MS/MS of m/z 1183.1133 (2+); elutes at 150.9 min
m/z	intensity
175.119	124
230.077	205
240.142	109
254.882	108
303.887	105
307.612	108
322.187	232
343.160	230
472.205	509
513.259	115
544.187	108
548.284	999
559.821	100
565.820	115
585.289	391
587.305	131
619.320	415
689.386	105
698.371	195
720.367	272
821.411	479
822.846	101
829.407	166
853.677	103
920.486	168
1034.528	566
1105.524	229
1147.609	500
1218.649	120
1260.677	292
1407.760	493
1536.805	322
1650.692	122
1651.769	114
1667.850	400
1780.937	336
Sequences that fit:
1) NDIEILMEFLLNVTTAPEFR, probability 0.90
PTMs: none; Calculated monoisotopic mass: 2364.2035 Da; Precursor mass error: +3.6 ppm; Protein match: Cytochrome b-c1 complex subunit 2, mitochondrial (LOC100750822, G3IGA2); Position in protein: 128-147; Species: Cricetulus griseus
Matched peaks: {"175.12": "y1", "230.08": "b2", "322.19": "y2", "343.16": "b3", "472.21": "b4", "548.28": "y4", "585.29": "b5", "619.32": "y5", "698.37": "b6", "720.37": "y6", "821.41": "y7", "829.41": "b7", "920.49": "y8", "1034.53": "y9", "1105.52": "b9", "1147.61": "y10", "1407.76": "y12", "1536.81": "y13", "1667.85": "y14", "1780.94": "y15"}

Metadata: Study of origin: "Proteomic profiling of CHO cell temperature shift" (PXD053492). Taxon: Cricetulus griseus. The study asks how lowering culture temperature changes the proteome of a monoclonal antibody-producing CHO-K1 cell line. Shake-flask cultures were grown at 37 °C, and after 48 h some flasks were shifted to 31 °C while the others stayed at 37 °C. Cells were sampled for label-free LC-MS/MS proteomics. Experimental condition: strain: CHO-K1 (monoclonal antibody producing); material: cells; medium: SFM-II; treatment: temperature shift to 31 °C. Cleaved with trypsin. The measurements used Orbitrap Eclipse as the mass spectrometer and HCD for fragmentation.